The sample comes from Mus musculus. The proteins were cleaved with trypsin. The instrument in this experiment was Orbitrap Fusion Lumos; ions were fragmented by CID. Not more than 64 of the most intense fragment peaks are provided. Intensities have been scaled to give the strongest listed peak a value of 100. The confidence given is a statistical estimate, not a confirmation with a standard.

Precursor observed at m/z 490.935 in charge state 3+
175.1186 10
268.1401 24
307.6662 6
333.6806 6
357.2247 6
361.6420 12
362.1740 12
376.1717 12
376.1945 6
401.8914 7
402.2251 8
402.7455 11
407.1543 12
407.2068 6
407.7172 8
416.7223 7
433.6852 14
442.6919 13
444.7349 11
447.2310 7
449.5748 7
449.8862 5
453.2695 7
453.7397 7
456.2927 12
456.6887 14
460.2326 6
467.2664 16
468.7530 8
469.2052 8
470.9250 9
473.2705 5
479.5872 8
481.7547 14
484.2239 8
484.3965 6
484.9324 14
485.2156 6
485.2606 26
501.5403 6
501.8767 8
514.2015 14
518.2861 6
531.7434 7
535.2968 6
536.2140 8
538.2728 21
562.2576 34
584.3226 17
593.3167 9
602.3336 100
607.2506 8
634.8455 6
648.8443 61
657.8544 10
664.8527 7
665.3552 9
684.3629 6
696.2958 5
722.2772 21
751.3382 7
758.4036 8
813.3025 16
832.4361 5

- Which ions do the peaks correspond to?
  175.1186: y1 +R; 538.2728: y4 +PHE; 468.7530: y7(2+) +IRE; 518.2861: y8(2+) +V; 602.3336: y10(2+) +PA; 401.8914: y10(3+); 268.1401: b2 +(pyro)-QR; 535.2968: b5 +PAV; 402.7455: b7(2+) +IR; 467.2664: b8(2+) +E; 584.3226: b10(2+) +PH; 648.8443: b11(2+) +E; 484.9324: precursor-H2O(3+); 485.2606: precursor-NH3(3+); 402.2251: y10(3+)+i

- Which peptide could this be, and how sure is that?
  (pyro)-QRPAVIREPHER (prob. 99%)